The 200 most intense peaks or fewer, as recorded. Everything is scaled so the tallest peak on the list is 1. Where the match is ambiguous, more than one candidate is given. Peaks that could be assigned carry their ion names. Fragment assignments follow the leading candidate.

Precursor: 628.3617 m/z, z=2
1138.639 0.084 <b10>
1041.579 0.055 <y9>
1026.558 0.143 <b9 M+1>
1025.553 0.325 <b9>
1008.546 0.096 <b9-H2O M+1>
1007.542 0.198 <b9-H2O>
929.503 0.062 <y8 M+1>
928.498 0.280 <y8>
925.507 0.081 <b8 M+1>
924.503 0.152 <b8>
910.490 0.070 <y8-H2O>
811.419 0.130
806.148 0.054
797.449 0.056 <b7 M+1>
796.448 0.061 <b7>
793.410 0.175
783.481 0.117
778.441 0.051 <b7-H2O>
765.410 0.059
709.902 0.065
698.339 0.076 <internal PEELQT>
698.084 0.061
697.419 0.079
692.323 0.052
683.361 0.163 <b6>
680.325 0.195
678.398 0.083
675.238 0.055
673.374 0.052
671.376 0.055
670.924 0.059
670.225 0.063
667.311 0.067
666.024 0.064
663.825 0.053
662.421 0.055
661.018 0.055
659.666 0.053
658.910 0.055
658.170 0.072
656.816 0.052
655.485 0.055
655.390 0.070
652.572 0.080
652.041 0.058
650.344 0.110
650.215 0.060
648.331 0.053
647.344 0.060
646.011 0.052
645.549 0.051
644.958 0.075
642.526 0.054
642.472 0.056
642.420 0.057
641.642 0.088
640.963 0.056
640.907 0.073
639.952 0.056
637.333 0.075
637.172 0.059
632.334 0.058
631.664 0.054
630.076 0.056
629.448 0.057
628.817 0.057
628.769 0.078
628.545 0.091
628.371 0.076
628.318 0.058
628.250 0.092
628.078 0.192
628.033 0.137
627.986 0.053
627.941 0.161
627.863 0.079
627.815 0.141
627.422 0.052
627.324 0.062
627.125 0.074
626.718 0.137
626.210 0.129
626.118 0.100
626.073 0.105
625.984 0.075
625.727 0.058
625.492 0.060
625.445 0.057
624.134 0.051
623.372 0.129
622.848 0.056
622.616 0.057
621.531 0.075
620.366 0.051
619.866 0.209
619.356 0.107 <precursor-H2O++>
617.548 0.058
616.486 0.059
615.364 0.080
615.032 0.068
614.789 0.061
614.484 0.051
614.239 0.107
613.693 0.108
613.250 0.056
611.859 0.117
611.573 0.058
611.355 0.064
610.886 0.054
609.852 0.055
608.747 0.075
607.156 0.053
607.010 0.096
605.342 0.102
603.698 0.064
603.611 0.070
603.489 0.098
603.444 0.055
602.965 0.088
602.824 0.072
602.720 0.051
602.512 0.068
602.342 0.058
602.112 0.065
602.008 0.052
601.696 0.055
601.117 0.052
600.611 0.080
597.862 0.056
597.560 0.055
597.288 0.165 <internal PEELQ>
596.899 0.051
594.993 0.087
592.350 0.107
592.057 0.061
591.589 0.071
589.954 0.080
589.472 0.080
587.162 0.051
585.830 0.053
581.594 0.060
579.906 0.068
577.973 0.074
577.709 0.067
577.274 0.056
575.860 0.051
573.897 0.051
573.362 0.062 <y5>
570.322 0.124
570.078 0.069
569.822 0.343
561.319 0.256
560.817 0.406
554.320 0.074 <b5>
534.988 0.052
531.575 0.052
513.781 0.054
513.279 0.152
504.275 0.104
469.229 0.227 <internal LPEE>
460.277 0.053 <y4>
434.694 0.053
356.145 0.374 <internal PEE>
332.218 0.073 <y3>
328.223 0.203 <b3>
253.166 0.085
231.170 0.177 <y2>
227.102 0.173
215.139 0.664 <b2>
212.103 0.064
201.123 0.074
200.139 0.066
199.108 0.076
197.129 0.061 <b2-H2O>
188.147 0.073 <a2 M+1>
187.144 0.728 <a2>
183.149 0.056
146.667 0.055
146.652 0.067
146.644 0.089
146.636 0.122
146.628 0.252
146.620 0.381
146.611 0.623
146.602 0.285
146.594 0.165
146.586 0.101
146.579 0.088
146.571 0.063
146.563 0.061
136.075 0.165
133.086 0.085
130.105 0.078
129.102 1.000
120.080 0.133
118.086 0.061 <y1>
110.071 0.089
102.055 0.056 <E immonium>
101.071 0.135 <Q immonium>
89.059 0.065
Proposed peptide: TILPEELQTLV, probability 0.95 or TILPEEQLTLV, probability 0.05
Formula: C57H98N12O19; Error: +1.4 ppm; Explained intensity: 25%; Cleavages seen: 8 of 10; Measured neutral mass: 1254.709 Da; Order not shown by the fragments: T1-I2, P4-E5

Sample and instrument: Sample organism: Homo sapiens. Sample details: run type: fraction series; strain: SK-N-MC expressing HLA-A*02:01; material: cells; health: Ewing sarcoma; treatment: interferon gamma; dose: 100 IU/mL; time: 24 h; extract: HLA class I peptides (bb7.2 immunoprecipitation); fraction: 5. Was there a digestion step? No, the peptides were measured without protease treatment. Run on Orbitrap Fusion, fragmented with HCD.